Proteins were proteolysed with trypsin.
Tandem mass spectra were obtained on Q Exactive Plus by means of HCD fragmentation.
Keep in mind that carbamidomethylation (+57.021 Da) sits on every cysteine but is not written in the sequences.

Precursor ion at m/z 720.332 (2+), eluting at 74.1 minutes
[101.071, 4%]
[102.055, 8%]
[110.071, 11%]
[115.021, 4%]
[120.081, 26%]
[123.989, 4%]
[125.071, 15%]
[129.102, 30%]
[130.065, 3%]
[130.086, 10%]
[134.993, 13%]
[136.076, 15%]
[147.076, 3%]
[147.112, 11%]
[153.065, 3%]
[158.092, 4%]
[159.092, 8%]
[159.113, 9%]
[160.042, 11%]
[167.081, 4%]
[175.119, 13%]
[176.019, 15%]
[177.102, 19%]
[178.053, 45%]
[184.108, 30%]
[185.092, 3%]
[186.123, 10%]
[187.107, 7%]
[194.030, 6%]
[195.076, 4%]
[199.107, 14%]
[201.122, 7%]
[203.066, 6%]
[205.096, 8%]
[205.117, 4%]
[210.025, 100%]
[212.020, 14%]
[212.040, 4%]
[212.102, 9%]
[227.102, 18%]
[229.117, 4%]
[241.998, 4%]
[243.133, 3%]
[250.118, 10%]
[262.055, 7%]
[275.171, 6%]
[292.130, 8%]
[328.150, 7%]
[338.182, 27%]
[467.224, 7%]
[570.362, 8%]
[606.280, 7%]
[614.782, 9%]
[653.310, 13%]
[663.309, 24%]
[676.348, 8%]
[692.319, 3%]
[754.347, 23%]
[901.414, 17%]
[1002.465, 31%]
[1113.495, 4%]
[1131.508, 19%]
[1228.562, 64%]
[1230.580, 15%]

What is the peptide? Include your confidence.
* NPPETFTWEYR (0.99)

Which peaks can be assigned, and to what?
[(175.12, "y1"), (338.18, "y2"), (467.22, "y3"), (754.35, "y5"), (901.41, "y6"), (1002.47, "y7"), (1131.51, "y8"), (1228.56, "y9"), (614.78, "y9²⁺"), (663.31, "y10²⁺"), (212.10, "b2"), (158.09, "y1-NH3"), (1113.50, "y8-H2O"), (195.08, "b2-NH3"), (292.13, "b3-NH3"), (184.11, "a2"), (199.11, "internal PE-CO"), (227.10, "internal PE"), (328.15, "internal PET"), (102.06, "E immonium"), (120.08, "F immonium"), (136.08, "Y immonium"), (159.09, "W immonium")]